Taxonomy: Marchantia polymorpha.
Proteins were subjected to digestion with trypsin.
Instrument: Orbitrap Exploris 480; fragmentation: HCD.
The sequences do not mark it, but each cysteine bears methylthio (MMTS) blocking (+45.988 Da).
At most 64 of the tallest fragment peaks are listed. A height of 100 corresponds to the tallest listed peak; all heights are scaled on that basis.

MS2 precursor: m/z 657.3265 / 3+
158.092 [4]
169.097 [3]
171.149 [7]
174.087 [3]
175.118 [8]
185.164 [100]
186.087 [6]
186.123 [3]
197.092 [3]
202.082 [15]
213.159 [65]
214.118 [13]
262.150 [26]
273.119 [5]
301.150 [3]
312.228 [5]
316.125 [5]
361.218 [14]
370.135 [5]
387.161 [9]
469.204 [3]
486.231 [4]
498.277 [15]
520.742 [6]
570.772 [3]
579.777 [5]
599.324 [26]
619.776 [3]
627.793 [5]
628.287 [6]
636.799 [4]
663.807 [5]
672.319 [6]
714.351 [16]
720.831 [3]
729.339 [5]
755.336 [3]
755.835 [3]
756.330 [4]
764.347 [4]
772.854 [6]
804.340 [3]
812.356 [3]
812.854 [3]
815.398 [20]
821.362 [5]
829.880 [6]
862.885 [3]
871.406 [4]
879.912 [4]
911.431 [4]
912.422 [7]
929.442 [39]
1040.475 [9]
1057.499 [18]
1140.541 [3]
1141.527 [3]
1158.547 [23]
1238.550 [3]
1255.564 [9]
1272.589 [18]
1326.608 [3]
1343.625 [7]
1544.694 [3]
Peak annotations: 175.118: y1 | 262.150: y2 | 361.218: y3 | 498.277: y4 | 599.324: y5 | 714.351: y6 | 815.398: y7 | 929.442: y8 | 1057.499: y9 | 1158.547: y10 | 579.777: y10++ | 1272.589: y11 | 636.799: y11++ | 1343.625: y12 | 672.319: y12++ | 729.339: y13++ | 1544.694: y14 | 772.854: y14++ | 829.880: y15++ | 213.159: b2 | 312.228: b3 | 158.092: y1-NH3 | 911.431: y8-H2O | 912.422: y8-NH3 | 1040.475: y9-NH3 | 520.742: y9-NH3++ | 1140.541: y10-H2O | 1141.527: y10-NH3 | 570.772: y10-H2O++ | 1255.564: y11-NH3 | 627.793: y11-H2O++ | 628.287: y11-NH3++ | 1326.608: y12-NH3 | 663.807: y12-NH3++ | 720.831: y13-NH3++ | 764.347: y14-NH3++ | 821.362: y15-NH3++ | 185.164: a2 | 174.087: internal NS-CO | 186.087: internal NA | 186.123: internal VN-CO | 202.082: internal NS | 214.118: internal VN | 273.119: internal SNA | 301.150: internal VNS | 316.125: internal NSN | 387.161: internal NSNA
Leading candidate: IVVNSNANTQNTDTHVSR, high, 99%
Mods: none; Bonds covered: 16 of 17; Order not shown by the fragments: I1-V2